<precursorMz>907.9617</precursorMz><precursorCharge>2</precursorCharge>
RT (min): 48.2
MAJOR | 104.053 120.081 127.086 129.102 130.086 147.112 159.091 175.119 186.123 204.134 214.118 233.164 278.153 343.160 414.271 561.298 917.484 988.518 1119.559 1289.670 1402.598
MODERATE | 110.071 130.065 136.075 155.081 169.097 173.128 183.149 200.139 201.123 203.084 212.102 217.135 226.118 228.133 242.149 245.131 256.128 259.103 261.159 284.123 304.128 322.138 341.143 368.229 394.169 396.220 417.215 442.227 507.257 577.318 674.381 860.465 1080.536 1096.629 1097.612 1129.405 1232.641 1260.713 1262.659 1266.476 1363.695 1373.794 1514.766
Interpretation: [Carbamyl]-KEGPAGLMAGWIPTSTR
Probability: 35%
Other candidates: K[Carbamyl]EGPAGLMAGWIPTSTR, probability 20%
Neutral mass: 1813.909 Da
Fragment ions, assuming the first: 104.05 (Imm-M), 159.09 (Imm-W), 175.12 (y1), 226.12 (int GPA), 242.15 (int AGL), 284.12 (b2-NH3), 341.14 (b3-NH3), 561.30 (y5), 674.38 (y6), 860.47 (y7), 917.48 (y8), 988.52 (y9), 1119.56 (y10), 1232.64 (y11), 1289.67 (y12), 1514.77 (y15)

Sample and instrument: Sample species: Prorocentrum donghaiense. Sample conditions: material: cells (field phytoplankton); setting: coastal sea, dinoflagellate bloom area; extract: tryptic peptides, high-pH reversed-phase fraction. Digestion protease: trypsin. The spectra come from Q Exactive HF, and fragmentation was by HCD.